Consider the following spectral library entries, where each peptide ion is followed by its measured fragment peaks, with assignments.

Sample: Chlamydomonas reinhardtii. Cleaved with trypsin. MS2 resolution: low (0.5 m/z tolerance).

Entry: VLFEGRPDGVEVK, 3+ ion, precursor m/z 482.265
185.14 68 a_2
213.13 77 b_2
214.10 15
246.21 21 y_2
351.33 10
355.20 40
360.20 13
371.48 25
372.27 18
411.76 68
433.31 16
447.17 30
449.49 17
456.51 21
457.25 17
460.94 11
464.00 36
464.95 13
470.07 34
473.00 72
473.80 31
475.53 35
506.33 22
531.43 11
532.35 13
533.96 51
543.47 71 y_10(2+)
600.35 20 b_11(2+)
601.09 15
602.44 10
605.40 15
607.80 12
617.03 999 y_11(2+)
617.86 113
673.63 59 y_12(2+)
674.48 15
709.39 11
Match confidence: secure, 99%